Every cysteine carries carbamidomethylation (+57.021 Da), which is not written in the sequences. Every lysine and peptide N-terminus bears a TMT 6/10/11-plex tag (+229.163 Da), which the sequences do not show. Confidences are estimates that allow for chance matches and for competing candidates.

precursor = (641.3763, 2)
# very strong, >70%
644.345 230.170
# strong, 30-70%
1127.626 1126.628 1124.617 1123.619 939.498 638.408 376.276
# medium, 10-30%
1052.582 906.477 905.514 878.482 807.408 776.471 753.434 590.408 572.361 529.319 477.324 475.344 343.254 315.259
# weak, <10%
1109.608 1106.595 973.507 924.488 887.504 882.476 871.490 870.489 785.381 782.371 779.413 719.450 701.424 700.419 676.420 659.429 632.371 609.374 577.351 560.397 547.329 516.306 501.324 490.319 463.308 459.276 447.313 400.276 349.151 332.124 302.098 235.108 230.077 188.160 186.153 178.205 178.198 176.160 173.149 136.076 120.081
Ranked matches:
* IGEDYVK (prob. 99%)
Monoisotopic mass: 1280.7382 Da
Error: -0.1 ppm
Share of listed intensity explained: 54%
Bond coverage: 6 of 6
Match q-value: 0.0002
Observed mass: 1280.738 Da
Order taken from the database: none
Peaks accounted for:
ion	m/z
y1	376.276
y2	475.344
y3	638.408
y4	753.434
y5	882.476
y6	939.498
b1	343.254
b2	400.276
b3	529.319
b4	644.345
b5	807.408
b6	906.477
a1	315.259
a3	501.324
a5	779.413
a6	878.482
p-H2O^2	632.371
int GED	302.098
immonium Y	136.076
intact tag	230.170

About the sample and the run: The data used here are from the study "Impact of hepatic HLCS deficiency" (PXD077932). This one is from Mus musculus. Recorded for this sample: run type: fraction series; material: liver; genotype: Hlcs floxed; time: 24 h fasted; tmt mix: eGFP-injected control and iCre-injected Hlcs liver knockout; fraction: 1. Enzymatic digestion was performed using trypsin. Recorded with HCD fragmentation (instrument: Orbitrap Fusion Lumos).